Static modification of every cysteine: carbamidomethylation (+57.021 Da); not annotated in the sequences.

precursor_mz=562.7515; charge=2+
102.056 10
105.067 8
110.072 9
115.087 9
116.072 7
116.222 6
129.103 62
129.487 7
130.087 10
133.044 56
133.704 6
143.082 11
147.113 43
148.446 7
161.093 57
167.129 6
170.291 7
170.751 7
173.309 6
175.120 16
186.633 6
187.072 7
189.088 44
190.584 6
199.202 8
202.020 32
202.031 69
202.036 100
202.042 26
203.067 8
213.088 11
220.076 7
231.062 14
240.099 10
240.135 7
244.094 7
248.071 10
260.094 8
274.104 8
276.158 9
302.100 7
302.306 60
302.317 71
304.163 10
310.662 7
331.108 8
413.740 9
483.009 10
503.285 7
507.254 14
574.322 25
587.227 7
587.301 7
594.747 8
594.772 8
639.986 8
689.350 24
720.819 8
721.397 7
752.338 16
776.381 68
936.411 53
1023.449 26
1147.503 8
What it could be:
  TSCSN(deam)ANLEK (confident)
Elemental formula: C43H73N13O20S
Monoisotopic mass: 1123.4816 Da
Error: +6.1 ppm
Protein match: Complement component 5 (C5, A0A0F6QMJ3)
What each peak is: 147.11 = y1; 276.16 = y2; 503.29 = y4; 574.32 = y5; 689.35 = y6; 776.38 = y7; 936.41 = y8; 1023.45 = y9; 189.09 = b2; 129.10 = y1-H2O; 130.09 = y1-NH3; 331.11 = b3-H2O; 161.09 = a2; 274.10 = internal-SN(deam)A; 102.06 = Imm-E; 133.04 = Imm-C(cam)

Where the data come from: Sample from Bos taurus. Sample conditions: material: in vitro matured oocytes (pool of 200). For digestion, trypsin was used. The instrument in this experiment was Q Exactive.